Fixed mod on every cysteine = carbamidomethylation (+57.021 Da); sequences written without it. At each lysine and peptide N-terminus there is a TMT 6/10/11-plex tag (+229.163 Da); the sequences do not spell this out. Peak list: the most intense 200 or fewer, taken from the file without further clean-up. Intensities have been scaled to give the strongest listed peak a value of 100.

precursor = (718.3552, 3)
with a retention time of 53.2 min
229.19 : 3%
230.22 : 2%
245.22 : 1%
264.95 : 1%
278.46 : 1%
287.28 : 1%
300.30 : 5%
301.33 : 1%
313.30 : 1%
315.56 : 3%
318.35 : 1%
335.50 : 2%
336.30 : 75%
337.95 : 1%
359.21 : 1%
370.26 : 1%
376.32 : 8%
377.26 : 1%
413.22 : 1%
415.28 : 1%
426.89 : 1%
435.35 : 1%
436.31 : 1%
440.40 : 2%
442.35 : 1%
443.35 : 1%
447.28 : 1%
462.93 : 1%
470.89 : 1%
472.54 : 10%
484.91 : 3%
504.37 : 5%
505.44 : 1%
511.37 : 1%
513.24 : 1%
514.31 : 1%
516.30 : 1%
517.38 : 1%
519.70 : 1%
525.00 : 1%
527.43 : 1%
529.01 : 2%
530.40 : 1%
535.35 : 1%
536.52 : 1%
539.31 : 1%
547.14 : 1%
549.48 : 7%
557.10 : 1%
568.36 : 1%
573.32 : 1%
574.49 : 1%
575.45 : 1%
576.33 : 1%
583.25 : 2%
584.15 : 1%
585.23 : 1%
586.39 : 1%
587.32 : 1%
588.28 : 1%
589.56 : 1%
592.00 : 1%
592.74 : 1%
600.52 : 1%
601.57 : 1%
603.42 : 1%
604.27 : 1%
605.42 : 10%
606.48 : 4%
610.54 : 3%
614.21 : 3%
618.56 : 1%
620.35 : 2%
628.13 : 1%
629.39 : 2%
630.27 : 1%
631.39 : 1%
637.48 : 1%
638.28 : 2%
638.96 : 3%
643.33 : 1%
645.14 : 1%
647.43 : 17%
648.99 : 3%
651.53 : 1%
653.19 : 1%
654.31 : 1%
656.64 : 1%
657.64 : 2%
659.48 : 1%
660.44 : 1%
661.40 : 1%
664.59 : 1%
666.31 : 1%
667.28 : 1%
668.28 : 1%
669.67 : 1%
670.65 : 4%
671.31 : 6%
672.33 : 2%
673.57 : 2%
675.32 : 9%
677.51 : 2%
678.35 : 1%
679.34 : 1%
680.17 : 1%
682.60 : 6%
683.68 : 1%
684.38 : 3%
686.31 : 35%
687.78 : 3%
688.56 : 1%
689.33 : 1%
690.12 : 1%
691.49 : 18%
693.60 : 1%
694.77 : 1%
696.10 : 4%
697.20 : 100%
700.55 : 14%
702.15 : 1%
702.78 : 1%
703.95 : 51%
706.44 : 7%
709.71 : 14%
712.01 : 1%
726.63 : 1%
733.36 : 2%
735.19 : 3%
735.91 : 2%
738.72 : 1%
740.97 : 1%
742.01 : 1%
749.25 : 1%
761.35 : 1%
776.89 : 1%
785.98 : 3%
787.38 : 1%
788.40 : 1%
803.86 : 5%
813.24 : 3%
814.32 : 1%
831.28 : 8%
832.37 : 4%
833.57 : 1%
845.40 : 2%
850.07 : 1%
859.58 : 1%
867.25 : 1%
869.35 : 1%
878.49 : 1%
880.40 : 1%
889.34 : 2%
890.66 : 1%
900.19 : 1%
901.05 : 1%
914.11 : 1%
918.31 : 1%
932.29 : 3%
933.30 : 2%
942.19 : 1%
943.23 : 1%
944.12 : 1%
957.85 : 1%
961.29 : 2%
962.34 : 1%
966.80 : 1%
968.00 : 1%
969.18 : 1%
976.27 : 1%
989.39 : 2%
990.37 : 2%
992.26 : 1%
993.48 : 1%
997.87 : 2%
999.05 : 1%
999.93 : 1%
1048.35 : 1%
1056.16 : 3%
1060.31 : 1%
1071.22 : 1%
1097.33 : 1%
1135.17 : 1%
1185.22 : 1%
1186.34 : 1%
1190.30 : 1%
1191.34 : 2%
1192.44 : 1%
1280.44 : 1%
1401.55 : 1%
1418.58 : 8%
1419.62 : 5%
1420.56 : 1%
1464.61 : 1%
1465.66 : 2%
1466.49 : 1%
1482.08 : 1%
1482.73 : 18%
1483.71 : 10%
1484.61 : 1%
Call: ARVDPTVENEETFM[Oxidation]NR
Conf.: 0.99
Elemental formula: C87[13C]4H146N25[15N]O32S
Calculated monoisotopic mass: 2152.0422 Da
Precursor error: +0.7 ppm
Share of listed intensity explained: 20%
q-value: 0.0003
Protein: Mortality factor 4-like protein 1 (MORF4L1, Q9UBU8)
Location: 177-192
Order taken from the database: A1-R2, V3-D4, P5-V7, N9-E10, F13-R16
Labelled peaks:
- b2++, 229.19
- b4++, 336.30
- b7++, 484.91
- b8++, 549.48
- b4, 671.31
- b4 13C, 672.33
- y5, 684.38
- b12++, 785.98
- y6, 813.24
- y6 13C, 814.32
- y12-NH3, 1465.66
- y12-NH3 13C, 1466.49
- y12, 1482.73
- y12 13C, 1483.71

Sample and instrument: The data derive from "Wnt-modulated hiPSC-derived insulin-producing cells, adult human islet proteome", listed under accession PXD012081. The material is from Homo sapiens. Conditions of this sample: run type: fraction series; material: hiPSC-derived pancreatic endocrine cells and adult pancreatic islets (mixed in TMT pool); extract: basic pH reversed-phase peptide fraction. The proteins had been digested by trypsin. The mass spectrometer used was Orbitrap Fusion, with CID as the fragmentation method. Low-resolution MS/MS; allow 0.5 m/z on fragment masses.